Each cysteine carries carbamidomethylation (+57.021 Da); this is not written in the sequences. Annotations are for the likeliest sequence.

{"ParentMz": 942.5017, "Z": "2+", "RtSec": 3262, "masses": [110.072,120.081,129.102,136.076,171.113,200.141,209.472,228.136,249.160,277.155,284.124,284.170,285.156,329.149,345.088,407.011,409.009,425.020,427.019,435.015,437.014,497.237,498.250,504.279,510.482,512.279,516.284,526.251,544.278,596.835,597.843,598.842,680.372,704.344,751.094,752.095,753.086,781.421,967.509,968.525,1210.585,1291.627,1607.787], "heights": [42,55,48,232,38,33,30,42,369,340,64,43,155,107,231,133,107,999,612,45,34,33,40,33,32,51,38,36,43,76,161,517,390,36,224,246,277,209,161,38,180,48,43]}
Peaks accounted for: 284.170: y2 +EK[Label:13C(6)15N(2)], 512.279: y4 +DL, 680.372: y6 +PA, 781.421: y7 +T, 967.509: y9 +SV, 277.155: b2 +LY, 544.278: b5-NH3, 249.160: a2, 284.124: internal PAD, 285.156: internal IGN, 526.251: internal PADLE, 136.076: immonium Y
Interpretation: LYIGNLNESVTPADLEK[Label:13C(6)15N(2)]
Posterior probability: 0.90
Alternatives: n/a
Modified residues: a heavy SILAC label on K17; Formula: C77[13C]6H134N18[15N]2O29; Error: +6.4 ppm; Matched intensity: 31%; Bonds covered: 6 of 16; Residues whose order the peaks leave open: L1-Y2, I3-E8, S9-V10, P12-A13, D14-L15, E16-K17

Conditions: Sample conditions: organism: Homo sapiens; hepatitis C virus; strain: Huh7.5; material: cell lysate streptavidin pull-down; extract: biotinylated proteins, streptavidin enrichment, in-gel trypsin digest. Digestion was done with trypsin. The fragmentation method was HCD, and the measurements were made on Q Exactive.